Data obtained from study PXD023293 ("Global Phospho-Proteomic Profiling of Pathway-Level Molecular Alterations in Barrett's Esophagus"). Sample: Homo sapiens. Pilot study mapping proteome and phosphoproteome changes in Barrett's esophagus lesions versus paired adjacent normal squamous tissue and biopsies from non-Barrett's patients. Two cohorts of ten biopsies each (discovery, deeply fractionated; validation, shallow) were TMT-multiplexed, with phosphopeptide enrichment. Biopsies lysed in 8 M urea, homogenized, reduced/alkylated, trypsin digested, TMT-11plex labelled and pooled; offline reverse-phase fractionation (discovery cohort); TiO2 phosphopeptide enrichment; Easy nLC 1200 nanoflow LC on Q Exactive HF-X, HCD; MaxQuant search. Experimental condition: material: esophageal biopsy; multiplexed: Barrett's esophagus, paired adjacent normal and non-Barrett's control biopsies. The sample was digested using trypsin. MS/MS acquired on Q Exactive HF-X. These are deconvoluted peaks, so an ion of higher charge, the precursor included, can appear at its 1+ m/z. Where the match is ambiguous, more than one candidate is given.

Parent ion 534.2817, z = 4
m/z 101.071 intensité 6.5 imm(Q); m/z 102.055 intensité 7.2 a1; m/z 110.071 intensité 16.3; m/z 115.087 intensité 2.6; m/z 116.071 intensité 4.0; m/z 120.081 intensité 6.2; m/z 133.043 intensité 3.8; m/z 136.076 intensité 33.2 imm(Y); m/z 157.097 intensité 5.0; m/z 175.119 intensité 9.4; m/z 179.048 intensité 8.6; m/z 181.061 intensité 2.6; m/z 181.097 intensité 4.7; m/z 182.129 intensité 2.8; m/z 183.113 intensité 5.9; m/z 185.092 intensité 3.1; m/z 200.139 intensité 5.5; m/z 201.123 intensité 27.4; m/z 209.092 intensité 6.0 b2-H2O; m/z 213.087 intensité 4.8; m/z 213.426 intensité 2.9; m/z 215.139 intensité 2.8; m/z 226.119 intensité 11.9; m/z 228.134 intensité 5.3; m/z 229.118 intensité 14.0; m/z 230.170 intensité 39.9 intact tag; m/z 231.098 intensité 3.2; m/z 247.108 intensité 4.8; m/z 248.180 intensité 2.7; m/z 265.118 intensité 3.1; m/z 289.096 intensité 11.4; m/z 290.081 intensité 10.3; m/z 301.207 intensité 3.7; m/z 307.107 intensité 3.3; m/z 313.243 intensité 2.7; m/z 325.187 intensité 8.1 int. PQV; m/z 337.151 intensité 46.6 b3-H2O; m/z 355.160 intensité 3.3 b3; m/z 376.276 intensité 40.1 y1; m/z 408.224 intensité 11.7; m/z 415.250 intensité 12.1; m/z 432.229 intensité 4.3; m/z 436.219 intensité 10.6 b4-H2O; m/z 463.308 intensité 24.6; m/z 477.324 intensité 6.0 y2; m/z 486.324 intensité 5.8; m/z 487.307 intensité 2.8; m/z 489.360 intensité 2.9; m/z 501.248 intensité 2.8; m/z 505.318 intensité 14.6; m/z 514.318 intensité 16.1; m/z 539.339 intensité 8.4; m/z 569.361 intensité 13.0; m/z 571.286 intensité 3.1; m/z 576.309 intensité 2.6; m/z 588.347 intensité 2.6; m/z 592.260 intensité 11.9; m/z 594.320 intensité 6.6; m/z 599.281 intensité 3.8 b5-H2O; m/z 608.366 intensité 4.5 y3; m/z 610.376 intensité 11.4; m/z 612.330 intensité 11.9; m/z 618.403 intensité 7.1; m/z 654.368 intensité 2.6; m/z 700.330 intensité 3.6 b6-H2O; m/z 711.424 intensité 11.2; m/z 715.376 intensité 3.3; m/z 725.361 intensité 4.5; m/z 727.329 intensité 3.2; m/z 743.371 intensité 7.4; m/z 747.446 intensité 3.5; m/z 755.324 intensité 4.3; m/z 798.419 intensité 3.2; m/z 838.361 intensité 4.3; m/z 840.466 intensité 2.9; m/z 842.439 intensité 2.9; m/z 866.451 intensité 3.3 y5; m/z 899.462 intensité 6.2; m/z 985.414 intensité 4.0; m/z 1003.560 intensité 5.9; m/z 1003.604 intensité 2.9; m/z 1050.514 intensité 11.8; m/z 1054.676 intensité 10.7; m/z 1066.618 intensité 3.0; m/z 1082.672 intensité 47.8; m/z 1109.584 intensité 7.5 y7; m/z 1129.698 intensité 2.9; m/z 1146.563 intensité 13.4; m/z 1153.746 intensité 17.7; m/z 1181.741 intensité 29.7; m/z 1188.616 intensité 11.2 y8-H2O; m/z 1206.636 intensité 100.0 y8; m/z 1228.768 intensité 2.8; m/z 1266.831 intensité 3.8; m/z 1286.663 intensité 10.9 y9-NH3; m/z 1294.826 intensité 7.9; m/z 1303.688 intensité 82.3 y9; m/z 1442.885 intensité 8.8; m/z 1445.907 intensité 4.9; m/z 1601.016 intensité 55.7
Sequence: EPQVYTLPPSREEMTK[TMT6plex] (99%)
Molecular formula: C91[13C]4H153N22[15N]O30S; Precursor mass error: -0.1 ppm; Explained intensity: 40%; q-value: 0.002; Observed mass: 2133.098 Da